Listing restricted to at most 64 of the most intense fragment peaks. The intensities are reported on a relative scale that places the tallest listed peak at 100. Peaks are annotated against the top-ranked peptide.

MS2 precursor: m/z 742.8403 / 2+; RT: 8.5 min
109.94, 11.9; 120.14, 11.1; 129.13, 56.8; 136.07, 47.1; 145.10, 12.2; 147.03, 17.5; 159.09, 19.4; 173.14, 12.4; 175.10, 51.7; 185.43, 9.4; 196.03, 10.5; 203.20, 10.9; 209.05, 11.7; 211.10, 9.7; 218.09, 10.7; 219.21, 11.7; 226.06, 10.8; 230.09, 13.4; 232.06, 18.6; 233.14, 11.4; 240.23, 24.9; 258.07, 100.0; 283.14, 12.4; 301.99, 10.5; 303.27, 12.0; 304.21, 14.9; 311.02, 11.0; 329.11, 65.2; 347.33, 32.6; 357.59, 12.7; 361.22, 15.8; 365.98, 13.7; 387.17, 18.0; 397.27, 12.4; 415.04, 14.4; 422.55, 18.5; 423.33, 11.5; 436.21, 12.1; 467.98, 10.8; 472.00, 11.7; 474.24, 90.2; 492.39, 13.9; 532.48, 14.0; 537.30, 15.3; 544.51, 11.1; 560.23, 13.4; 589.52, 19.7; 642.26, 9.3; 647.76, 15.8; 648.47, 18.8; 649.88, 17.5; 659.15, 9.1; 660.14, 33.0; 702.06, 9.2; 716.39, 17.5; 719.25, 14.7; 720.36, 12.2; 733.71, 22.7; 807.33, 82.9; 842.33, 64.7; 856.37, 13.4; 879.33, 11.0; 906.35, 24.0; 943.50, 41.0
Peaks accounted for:
258.07	b3-H2O
474.24	y4
807.33	y7
329.11	b4-H2O
175.10	y1 or b2
660.14	y6
347.33	b4
906.35	y8
733.71	prec-H2O^2
147.03	a2
361.22	y3
304.21	y2
642.26	y6-H2O
Best hit: SSTAMTVM[Oxidation]ADLGER
Estimated confidence: confident, 99%
Modified residues: oxidation on M8 | Chemical formula: C58H101N17O24S2 | Calculated mass: 1483.6647 Da | Error: +0.9 ppm | Explained intensity: 40%

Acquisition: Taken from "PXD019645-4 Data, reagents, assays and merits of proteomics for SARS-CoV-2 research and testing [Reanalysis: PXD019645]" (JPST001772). Spectral libraries for DIA and PRM assays of viral proteins were also generated. Cleavage enzyme: trypsin. Instrument: Orbitrap Fusion Lumos. Fragments were measured at unit resolution, so match them within 0.5 m/z.